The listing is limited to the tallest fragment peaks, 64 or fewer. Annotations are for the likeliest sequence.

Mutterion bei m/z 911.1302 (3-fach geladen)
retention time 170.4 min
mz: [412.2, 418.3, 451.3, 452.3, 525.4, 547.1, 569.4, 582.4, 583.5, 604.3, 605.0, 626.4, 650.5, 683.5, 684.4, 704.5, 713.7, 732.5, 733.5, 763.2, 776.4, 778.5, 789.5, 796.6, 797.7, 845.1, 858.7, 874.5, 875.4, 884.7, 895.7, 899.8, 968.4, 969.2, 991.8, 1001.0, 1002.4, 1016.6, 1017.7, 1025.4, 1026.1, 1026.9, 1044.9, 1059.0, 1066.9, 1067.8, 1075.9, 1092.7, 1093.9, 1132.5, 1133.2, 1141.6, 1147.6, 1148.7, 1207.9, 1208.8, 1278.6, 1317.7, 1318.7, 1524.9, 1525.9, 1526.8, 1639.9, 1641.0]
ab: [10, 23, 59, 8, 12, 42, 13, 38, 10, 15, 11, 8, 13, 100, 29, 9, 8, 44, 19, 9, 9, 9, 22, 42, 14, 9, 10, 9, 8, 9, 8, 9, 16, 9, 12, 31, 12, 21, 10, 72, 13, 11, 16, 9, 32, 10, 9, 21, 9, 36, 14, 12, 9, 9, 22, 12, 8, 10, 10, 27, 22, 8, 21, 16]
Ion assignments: 451.3 y1, 582.4 y2, 683.5 y3, 796.6 y4, 1092.7 y7, 547.1 y7 2+, 1207.9 y8, 858.7 y12 2+, 418.3 b1, 569.4 b2, 732.5 b3, 789.5 b4, 1016.6 b6, 1278.6 b8, 713.7 b9 2+, 1524.9 b10, 763.2 b10 2+, 1639.9 b11, 1025.4 b15 2+, 1075.9 b16 2+, 991.8 y15-H2O 2+, 895.7 b13-H2O 2+, 1066.9 b16-H2O 2+, 1132.5 b17-H2O 2+, 874.5 a5, 704.5 a3 or b9-H2O 2+, 452.3 y1 iso1, 583.5 y2 iso1, 684.4 y3 iso1, 733.5 b3 iso1, 797.7 y4 iso1, 1017.7 b6 iso1, 1093.9 y7 iso1, 1208.8 y8 iso1, 1525.9 b10 iso1, 1641.0 b11 iso1
Match: [TMTpro]-LC[Trioxidation]YGLNM[Oxidation]DFVDPAQITMK[TMTpro] (prob. 90%)
Modifications: a TMTpro tag on the N-terminus, trioxidation on C2, oxidation on M7 and a TMTpro tag on K18
Elemental formula: C107[13C]14H193N23[15N]4O37S3
Monoisotopic mass: 2730.3564 Da
From protein: Ribonucleoside-diphosphate reductase large subunit (RRM1, P23921)
Protein positions: 25-42
Protein's organism: Homo sapiens
Neutral mass: 2730.369 Da

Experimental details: This one is from Homo sapiens. Conditions of this sample: strain: Ramos; material: cells. Digestion protease: trypsin. Fragmentation technique: CID. Fragment masses are of low resolution, good to about 0.5 m/z.